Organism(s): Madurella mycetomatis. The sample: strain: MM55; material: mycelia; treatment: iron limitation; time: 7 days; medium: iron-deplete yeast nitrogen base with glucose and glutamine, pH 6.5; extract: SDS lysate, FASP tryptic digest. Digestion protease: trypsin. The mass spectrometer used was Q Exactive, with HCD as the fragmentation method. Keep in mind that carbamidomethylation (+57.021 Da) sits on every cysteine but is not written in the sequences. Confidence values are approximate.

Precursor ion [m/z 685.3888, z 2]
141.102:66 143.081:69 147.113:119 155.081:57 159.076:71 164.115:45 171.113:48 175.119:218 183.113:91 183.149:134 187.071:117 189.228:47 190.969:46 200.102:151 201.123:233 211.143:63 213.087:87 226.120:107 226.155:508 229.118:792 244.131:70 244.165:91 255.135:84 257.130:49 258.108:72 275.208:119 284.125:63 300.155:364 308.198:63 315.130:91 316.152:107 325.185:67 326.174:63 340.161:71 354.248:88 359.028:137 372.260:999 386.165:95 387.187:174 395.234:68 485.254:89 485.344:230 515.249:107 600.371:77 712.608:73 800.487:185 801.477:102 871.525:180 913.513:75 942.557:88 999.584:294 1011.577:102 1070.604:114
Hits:
1) LDAAGAASLDIPKK (confidence 0.99)
Calculated mass: 1368.7613 Da; Backbone bonds with an ion: 11 of 13; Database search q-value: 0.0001; Protein: Transaldolase (MMYC01_207653, A0A175VW03); Taxon: Madurella mycetomatis; Measured neutral mass: 1368.763 Da; Stretches of unproven order: L1-D2, S8-L9
Marked peaks:
| m/z | ion |
|---|---|
| 143.081 | int(AA) |
| 147.113 | y1 |
| 159.076 | int(AS) |
| 183.149 | int(IP-28) |
| 187.071 | int(DA) |
| 200.102 | int(AAG) |
| 201.123 | a2 |
| 211.143 | int(IP) |
| 226.155 | int(PK) |
| 229.118 | b2 |
| 258.108 | int(DAA) |
| 275.208 | y2 |
| 300.155 | b3 |
| 315.130 | int(DAAG) |
| 316.152 | int(SLD) |
| 326.174 | int(DIP) |
| 354.248 | y3-18 |
| 372.260 | y3 |
| 387.187 | int(ASLD) |
| 485.344 | y4 |
| 600.371 | y5 |
| 800.487 | y7 |
| 871.525 | y8 |
| 942.557 | y9 |
| 999.584 | y10 |